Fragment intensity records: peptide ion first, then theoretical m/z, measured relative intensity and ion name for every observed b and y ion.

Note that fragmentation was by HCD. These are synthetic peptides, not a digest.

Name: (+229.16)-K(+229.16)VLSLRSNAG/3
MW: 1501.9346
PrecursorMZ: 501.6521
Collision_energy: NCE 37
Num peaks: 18
147.076 204 y2
261.119 31 y3
294.218 662 b1²⁺
343.752 469 b2²⁺
348.151 31 y4
400.294 540 b3²⁺
443.810 999 b4²⁺
500.352 560 b5²⁺
504.252 82 y5
578.403 20 b6²⁺
587.428 51 b1
617.337 82 y6
621.919 112 b7²⁺
678.940 41 b8²⁺
686.497 20 b2
704.369 387 y7
817.453 347 y8
916.521 316 y9

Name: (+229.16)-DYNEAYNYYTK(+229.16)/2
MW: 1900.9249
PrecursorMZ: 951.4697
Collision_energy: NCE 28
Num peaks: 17
345.197 999 b1
376.276 949 y1
477.323 809 y2
508.260 400 b2
622.303 470 b3
640.387 839 y3
751.346 889 b4
803.450 559 y4
822.383 829 b5
917.493 739 y5
985.446 529 b6
1080.556 509 y6
1099.489 470 b7
1151.593 509 y7
1262.553 320 b8
1280.636 120 y8
1394.679 130 y9

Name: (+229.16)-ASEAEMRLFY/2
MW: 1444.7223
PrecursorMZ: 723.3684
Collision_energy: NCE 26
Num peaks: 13
182.081 50 y1
301.207 140 b1
329.150 120 y2
388.239 60 b2
502.755 340 b7²⁺
517.282 180 b3
559.297 140 b8²⁺
588.319 110 b4
632.831 549 b9²⁺
717.362 999 b5
729.375 809 y5
929.455 190 y7
1145.530 250 y9

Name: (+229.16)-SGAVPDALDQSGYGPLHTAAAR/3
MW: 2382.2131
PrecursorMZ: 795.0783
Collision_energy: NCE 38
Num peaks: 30
175.119 100 y1
246.156 30 y2
313.672 70 y6²⁺
317.202 70 b1
370.214 10 y7²⁺
374.224 40 b2
388.230 110 y4
418.741 40 y8²⁺
445.261 430 b3
447.251 100 y9²⁺
489.278 210 y5
528.783 30 y10²⁺
544.329 999 b4
557.294 30 y11²⁺
600.810 30 y12²⁺
626.337 160 y6
739.421 40 y7
756.409 360 b6
827.446 280 b7
836.474 140 y8
893.495 210 y9
940.530 70 b8
1055.557 100 b9
1056.558 90 y10
1113.580 130 y11
1183.616 20 b10
1200.612 120 y12
1327.669 10 b12
1328.671 40 y13
1443.698 40 y14

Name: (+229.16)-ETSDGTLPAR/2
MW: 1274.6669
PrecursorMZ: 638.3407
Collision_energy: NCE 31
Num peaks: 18
175.119 270 y1
246.156 10 y2
343.209 120 y3
359.213 190 b1
456.293 40 y4
460.260 60 b2
547.292 40 b3
557.341 10 y5
614.362 999 y6
662.319 879 b4
719.341 60 b5
729.389 40 y7
816.421 80 y8
820.389 330 b6
917.469 220 y9
933.473 430 b7
1030.525 20 b8
1101.562 130 b9

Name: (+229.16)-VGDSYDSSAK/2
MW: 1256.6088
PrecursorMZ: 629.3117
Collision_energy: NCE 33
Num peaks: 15
147.113 649 y1
218.150 470 y2
305.182 210 y3
329.239 130 b1
392.214 899 y4
501.287 579 b3
507.241 140 y5
588.319 400 b4
751.382 230 b5
757.336 190 y7
866.409 999 b6
929.385 100 y9
953.441 300 b7
1040.473 330 b8
1111.510 230 b9

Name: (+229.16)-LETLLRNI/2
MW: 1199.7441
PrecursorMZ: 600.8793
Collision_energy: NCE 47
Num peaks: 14
132.102 40 y1
246.145 80 y2
343.254 380 b1
402.246 120 y3
472.297 619 b2
478.311 110 b6²⁺
515.330 80 y4
535.332 10 b7²⁺
573.345 999 b3
628.414 50 y5
686.429 529 b4
729.462 80 y6
799.513 140 b5
858.504 80 y7

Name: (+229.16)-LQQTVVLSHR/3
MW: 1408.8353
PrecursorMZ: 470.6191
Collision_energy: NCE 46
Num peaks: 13
156.593 20 y2²⁺
175.119 669 y1
312.178 100 y2
343.254 969 b1
399.210 280 y3
471.313 999 b2
512.294 330 y4
599.371 440 b3
611.362 370 y5
700.419 190 b4
710.431 90 y6
799.488 30 b5
811.478 20 y7

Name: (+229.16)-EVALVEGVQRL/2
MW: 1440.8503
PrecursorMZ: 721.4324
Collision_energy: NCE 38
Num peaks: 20
132.102 20 y1
288.203 90 y2
359.213 999 b1
416.262 60 y3
458.281 490 b2
515.330 20 y4
529.318 689 b3
572.352 639 y5
642.402 779 b4
655.885 180 b10²⁺
701.394 150 y6
741.471 450 b5
800.462 200 y7
870.513 270 b6
913.547 150 y8
927.535 350 b7
984.584 240 y9
1026.603 120 b8
1083.652 250 y10
1154.662 40 b9

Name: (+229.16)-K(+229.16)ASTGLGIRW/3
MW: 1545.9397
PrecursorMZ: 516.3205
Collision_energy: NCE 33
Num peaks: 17
205.097 266 y1
294.218 346 b1²⁺
329.736 253 b2²⁺
361.198 27 y2
373.252 213 b3²⁺
423.776 186 b4²⁺
452.287 333 b5²⁺
508.829 306 b6²⁺
531.304 93 y4
537.340 999 b7²⁺
593.882 333 b8²⁺
644.388 27 y5
701.409 93 y6
802.457 67 y7
889.489 67 y8
960.526 80 y9
1073.672 13 b7

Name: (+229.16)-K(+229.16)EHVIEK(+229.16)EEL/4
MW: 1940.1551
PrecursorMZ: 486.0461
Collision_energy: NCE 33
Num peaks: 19
132.102 140 y1
261.145 10 y2
285.181 90 b3³⁺
318.204 110 b4³⁺
355.899 40 b5³⁺
358.739 90 b2²⁺
398.913 80 b6³⁺
427.268 999 b3²⁺
438.747 10 y5²⁺
452.252 20 y9³⁺
476.803 689 b4²⁺
517.999 250 b7³⁺
533.345 80 b5²⁺
561.013 400 b8³⁺
597.866 60 b6²⁺
604.027 340 b9³⁺
747.445 70 y4
876.488 100 y5
989.572 20 y6

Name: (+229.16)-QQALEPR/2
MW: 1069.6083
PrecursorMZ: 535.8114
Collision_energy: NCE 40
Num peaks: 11
175.119 589 y1
272.172 999 y2
358.229 170 b1
401.214 20 y3
486.287 250 b2
514.298 30 y4
557.324 420 b3
585.336 60 y5
670.409 290 b4
713.394 70 y6
799.451 290 b5

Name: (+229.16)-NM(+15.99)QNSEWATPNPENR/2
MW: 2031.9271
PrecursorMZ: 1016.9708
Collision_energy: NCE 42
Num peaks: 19
175.119 559 y1
289.162 719 y2
344.213 999 b1
418.204 40 y3
491.249 50 b2
515.257 480 y4
619.307 40 b3
629.300 30 y5
726.353 689 y6
733.350 30 b4
827.401 140 y7
898.438 160 y8
949.425 140 b6
1084.517 240 y9
1135.504 30 b7
1213.560 40 y10
1300.592 70 y11
1414.635 40 y12
1542.693 20 y13

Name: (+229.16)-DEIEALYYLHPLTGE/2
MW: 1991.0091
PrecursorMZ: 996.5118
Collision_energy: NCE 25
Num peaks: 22
306.130 80 y3
345.197 40 b1
419.214 10 y4
474.240 40 b2
516.266 999 y5
587.324 50 b3
653.325 200 y6
716.366 60 b4
738.882 470 b10²⁺
766.409 50 y7
787.404 110 b5
843.951 270 b12²⁺
894.474 230 b13²⁺
900.488 110 b6
922.985 90 b14²⁺
929.473 50 y8
1063.551 110 b7
1092.536 30 y9
1226.614 80 b8
1276.657 10 y11
1339.698 140 b9
1476.757 100 b10